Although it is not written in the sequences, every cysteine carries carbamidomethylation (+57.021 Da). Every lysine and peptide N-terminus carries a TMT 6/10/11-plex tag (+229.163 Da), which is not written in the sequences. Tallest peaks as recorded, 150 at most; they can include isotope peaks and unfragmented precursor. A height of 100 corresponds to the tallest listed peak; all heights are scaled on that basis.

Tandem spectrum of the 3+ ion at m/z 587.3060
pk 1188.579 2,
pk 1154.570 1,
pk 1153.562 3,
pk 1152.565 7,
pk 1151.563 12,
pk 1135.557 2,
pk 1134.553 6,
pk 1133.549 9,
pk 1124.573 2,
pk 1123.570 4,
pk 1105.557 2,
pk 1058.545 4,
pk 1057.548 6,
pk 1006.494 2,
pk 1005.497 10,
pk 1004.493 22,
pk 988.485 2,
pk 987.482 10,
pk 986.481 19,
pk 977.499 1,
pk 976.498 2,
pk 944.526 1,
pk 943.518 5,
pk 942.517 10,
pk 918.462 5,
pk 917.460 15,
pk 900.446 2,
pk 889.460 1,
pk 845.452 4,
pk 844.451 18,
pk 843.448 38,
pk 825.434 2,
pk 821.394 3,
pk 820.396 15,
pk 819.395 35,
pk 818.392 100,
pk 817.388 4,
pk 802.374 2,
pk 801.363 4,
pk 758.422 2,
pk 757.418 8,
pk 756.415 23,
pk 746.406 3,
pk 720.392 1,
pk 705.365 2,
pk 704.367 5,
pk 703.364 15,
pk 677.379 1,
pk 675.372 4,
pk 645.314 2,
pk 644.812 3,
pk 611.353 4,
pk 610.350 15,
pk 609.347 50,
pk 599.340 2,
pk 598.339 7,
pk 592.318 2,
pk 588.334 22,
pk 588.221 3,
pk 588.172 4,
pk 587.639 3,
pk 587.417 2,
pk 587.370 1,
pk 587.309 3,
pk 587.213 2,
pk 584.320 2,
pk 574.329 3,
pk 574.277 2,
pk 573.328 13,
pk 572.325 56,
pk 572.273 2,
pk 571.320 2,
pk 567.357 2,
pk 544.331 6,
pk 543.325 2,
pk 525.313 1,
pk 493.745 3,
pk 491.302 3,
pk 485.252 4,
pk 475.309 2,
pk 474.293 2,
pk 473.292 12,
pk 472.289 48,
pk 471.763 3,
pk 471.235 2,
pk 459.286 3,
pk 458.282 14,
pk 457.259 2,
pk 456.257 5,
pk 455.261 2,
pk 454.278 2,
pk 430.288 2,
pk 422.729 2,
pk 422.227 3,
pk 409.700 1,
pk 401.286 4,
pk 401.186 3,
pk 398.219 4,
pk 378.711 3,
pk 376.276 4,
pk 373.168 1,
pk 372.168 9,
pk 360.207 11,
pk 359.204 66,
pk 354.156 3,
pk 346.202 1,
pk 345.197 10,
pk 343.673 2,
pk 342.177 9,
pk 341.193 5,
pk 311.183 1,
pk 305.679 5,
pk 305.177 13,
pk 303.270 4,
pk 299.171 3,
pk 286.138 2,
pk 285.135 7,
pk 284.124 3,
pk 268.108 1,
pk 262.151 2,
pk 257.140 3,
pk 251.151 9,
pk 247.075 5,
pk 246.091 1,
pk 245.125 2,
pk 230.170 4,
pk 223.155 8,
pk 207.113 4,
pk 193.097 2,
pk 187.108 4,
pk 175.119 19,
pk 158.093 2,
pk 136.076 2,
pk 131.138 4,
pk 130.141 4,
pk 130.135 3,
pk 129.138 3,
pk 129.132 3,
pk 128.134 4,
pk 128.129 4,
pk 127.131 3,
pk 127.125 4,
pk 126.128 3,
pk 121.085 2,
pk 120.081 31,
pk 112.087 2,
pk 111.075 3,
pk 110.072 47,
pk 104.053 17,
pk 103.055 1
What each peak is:
y1 +R: 175.119
y2 +S: 262.151
y3 +P: 359.204
y4 +L: 472.289
y5 +H: 609.347
y5^2+: 305.177
y6 +F: 756.415
y6^2+: 378.711
y7 +S: 843.448
y7^2+: 422.227
y8 +V: 942.517
y8^2+: 471.763
y9 +D: 1057.548
y10 +M: 1188.579
b1 +D: 345.197
b2 +L: 458.282
b3 +N: 572.325
b4 +M: 703.364
b5 +D: 818.392
b6 +V: 917.460
b7 +S: 1004.493
b8 +F: 1151.563
b9^2+ +H: 644.812
y1-NH3: 158.093
y2-NH3: 245.125
y3-H2O: 341.193
y3-NH3: 342.177
y4-H2O: 454.278
y4-NH3: 455.261
y5-NH3: 592.318
y7-H2O: 825.434
b5-NH3: 801.363
b7-H2O: 986.481
b8-H2O: 1133.549
a2: 430.288
a3: 544.331
a4: 675.372
a6: 889.460
a7: 976.498
a8: 1123.570
precursor^3+: 587.309
internal VS: 187.108
internal HL-CO: 223.155
internal NM: 246.091
internal MD: 247.075
internal HL: 251.151
internal FH-CO: 257.140
internal FH: 285.135
internal SFH-H2O: 354.156
internal SFH: 372.168
internal FHL: 398.219
internal VSFH: 471.235
internal SFHL: 485.252
immonium M: 104.053
immonium H: 110.072
immonium R-NH3: 112.087
immonium F: 120.081
tag ion: 230.170
reporter: 126.128
reporter: 127.125
reporter: 127.131
reporter: 128.129
reporter: 128.134
reporter: 129.132
reporter: 129.138
reporter: 130.135
reporter: 130.141
reporter: 131.138
immonium H isotope: 111.075
immonium F isotope: 121.085
internal FH isotope: 286.138
y5^2+ isotope: 305.679
b1 isotope: 346.202
y3 isotope: 360.207
internal SFH isotope: 373.168
y7^2+ isotope: 422.729
b2 isotope: 459.286
y4 isotope: 473.292
y4 2nd isotope: 474.293
b3 isotope: 573.328
b3 2nd isotope: 574.329
precursor^3+ isotope: 587.639
y5 isotope: 610.350
y5 2nd isotope: 611.353
b9^2+ isotope: 645.314
b4 isotope: 704.367
b4 2nd isotope: 705.365
y6 isotope: 757.418
y6 2nd isotope: 758.422
b5-NH3 isotope: 802.374
b5 isotope: 819.395
b5 2nd isotope: 820.396
b5 3rd isotope: 821.394
y7 isotope: 844.451
y7 2nd isotope: 845.452
b6 isotope: 918.462
y8 isotope: 943.518
y8 2nd isotope: 944.526
a7 isotope: 977.499
b7-H2O isotope: 987.482
b7-H2O 2nd isotope: 988.485
b7 isotope: 1005.497
b7 2nd isotope: 1006.494
y9 isotope: 1058.545
a8 isotope: 1124.573
b8-H2O isotope: 1134.553
b8-H2O 2nd isotope: 1135.557
b8 isotope: 1152.565
b8 2nd isotope: 1153.562
b8 3rd isotope: 1154.570
Sequence: DLNMDVSFHLPSR
Estimated confidence: 0.99
Alternative assignments: nothing close
PTMs: only the fixed ones; Error: +2.0 ppm; Cleavages seen: 12 of 12; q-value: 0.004; Source protein: Complement C3 (C3, P01027); Location: 1291-1303; Organism: Mus musculus; Measured neutral mass: 1758.896 Da; Stretches of unproven order: none

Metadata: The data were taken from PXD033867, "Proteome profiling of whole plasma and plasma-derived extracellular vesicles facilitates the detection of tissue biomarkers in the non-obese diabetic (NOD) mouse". Sample species: Mus musculus. The sample: strain: NOD; fraction: HiRIEF fraction 01. The protein sample was treated with trypsin for digestion. The mass spectrometer used was Q Exactive HF, with HCD as the fragmentation method.